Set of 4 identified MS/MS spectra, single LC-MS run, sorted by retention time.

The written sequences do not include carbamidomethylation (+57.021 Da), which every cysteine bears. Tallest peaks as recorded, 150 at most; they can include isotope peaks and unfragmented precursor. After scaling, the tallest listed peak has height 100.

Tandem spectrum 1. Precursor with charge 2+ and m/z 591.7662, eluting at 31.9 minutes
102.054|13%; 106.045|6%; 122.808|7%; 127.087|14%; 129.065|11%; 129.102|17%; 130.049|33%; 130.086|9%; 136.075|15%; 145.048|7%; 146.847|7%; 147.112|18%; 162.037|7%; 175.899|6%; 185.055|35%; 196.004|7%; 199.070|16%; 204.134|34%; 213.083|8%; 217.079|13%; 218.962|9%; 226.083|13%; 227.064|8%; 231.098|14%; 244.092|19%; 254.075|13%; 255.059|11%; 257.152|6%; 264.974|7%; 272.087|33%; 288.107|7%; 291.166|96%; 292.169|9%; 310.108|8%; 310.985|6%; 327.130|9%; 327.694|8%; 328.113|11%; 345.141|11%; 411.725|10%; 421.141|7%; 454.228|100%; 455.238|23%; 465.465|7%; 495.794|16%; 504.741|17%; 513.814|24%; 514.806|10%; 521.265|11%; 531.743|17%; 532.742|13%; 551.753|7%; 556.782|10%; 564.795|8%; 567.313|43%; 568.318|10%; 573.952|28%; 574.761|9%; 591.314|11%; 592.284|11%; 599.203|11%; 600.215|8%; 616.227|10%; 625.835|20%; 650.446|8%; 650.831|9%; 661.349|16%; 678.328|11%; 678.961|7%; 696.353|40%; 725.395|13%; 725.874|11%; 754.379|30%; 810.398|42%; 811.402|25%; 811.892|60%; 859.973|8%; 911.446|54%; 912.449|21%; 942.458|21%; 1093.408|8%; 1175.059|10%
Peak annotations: imm E (102.054), y1-H2O (129.102), a1 (130.049), y1-NH3 (130.086), imm Y (136.075), y1 (147.112), y2 (204.134), a2 (244.092), b2-H2O (254.075), b2-NH3 (255.059), b2 (272.087), y3 (291.166), y3 13C (292.169), a3 (345.141), y4 (454.228), y5 (567.313), y5 13C (568.318), y6 (696.353), y7 (810.398), y7 13C (811.402), y8 (911.446), y8 13C (912.449)
Best hit: (+42.01)-DNTNEIYSGK
Match probability: 99%
Mods: acetylation on the N-terminus

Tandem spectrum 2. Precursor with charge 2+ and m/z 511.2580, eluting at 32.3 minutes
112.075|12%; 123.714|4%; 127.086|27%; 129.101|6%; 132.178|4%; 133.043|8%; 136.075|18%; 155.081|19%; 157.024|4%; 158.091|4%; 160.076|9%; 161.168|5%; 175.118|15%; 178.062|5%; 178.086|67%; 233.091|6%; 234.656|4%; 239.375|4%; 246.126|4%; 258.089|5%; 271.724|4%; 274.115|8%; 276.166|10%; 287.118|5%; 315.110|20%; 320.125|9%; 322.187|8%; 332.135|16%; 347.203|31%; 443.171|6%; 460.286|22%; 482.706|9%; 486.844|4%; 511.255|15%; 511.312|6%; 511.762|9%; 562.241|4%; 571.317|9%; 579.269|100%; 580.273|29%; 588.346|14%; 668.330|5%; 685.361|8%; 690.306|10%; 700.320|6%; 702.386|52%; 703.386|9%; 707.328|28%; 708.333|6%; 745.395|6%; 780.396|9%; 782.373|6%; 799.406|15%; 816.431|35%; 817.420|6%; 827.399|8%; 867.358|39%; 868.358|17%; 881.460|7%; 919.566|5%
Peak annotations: imm Y (136.075), y1-NH3 (158.091), y1 (175.118), a1 (178.086), y2 (276.166), b2 (320.125), y3 (347.203), y4 (460.286), precursor++ (511.255), y5-NH3 (571.317), y5 (588.346), y6-NH3 (685.361), y6 (702.386), y6 13C (703.386), y7-NH3 (799.406), y7 (816.431)
Best hit: (+42.01)-YNNQLATR
Match probability: 99%
Mods: acetylation on the N-terminus
Probably mixed in: GPCQPFCR, 2+, precursor 511.22. Ions: b2 (155.081), b3 (315.110), b4 (443.171), y4 (579.269), y5 (707.328), y6 (867.358)

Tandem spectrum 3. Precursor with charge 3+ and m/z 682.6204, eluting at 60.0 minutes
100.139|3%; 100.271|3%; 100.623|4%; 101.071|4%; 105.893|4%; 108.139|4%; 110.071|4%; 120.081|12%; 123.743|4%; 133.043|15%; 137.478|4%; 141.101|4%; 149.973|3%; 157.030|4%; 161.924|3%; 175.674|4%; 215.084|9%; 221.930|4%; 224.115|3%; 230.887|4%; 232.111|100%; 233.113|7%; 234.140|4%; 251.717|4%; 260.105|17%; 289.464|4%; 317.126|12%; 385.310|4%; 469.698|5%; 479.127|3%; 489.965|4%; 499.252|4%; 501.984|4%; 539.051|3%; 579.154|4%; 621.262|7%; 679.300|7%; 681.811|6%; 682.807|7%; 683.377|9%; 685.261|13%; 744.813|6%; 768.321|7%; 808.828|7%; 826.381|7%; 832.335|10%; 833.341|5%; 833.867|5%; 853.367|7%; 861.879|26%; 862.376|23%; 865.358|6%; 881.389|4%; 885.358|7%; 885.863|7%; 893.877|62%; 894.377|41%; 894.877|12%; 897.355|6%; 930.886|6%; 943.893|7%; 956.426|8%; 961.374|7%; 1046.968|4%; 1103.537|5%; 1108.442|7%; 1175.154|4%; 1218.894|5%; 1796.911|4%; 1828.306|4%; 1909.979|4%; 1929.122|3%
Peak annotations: imm Q (101.071), imm H (110.071), imm F (120.081), a1 (133.043), a2 (232.111), a2 13C (233.113), y2 (234.140), b2 (260.105), b3 (317.126), y6-CH4SO (621.262), y6 (685.261), b13-NH3++ (744.813), y13++ (808.828), y7 (832.335), y7 13C (833.341), y15-CH4SO++ (861.879), y15-CH4SO++ 13C (862.376), y14++ (865.358), y15-NH3++ (885.358), y15-NH3++ 13C (885.863), y15++ (893.877), y15++ 13C (894.377), y15++ 13C2 (894.877), y8 (961.374), y9 (1108.442)
Best hit: CVGLQDHQFEFGSCM(+15.99)SK
Match probability: 99%
Mods: oxidation on M15

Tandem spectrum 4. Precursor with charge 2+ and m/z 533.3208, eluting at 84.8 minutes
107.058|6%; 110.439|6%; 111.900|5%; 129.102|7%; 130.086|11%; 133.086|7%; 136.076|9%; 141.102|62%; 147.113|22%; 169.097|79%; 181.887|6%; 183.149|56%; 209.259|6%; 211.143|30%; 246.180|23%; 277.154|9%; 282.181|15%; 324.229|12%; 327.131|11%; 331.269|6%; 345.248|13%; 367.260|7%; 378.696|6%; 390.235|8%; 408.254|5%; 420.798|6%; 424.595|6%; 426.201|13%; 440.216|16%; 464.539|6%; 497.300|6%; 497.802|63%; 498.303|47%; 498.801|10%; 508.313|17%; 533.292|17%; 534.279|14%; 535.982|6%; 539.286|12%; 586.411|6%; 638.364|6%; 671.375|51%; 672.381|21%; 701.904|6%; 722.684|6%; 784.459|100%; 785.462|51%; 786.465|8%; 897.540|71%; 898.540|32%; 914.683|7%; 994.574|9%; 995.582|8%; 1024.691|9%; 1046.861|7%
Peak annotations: y1-H2O (129.102), y1-NH3 (130.086), imm Y (136.076), a2 (141.102), y1 (147.113), b2 (169.097), internal-PI-CO (183.149), internal-PI (211.143), y2 (246.180), internal-LY (277.154), b3 (282.181), internal-PIL (324.229), internal-YY (327.131), y3 (345.248), internal-ILY (390.235), internal-YYV (426.201), internal-LYY (440.216), y8++ (497.802), y8++ 13C (498.303), y8++ 13C2 (498.801), y4 (508.313), internal-LYYV (539.286), y5 (671.375), y5 13C (672.381), y6 (784.459), y6 13C (785.462), y6 13C2 (786.465), y7 (897.540), y7 13C (898.540)
Best hit: APILYYVVK
Match probability: 99%
Mods: none

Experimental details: The specimen is from Homo sapiens. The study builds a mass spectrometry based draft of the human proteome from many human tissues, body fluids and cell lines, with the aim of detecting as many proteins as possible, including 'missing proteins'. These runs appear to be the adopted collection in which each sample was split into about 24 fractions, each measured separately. The digesting enzyme was trypsin. Fragmentation technique: HCD.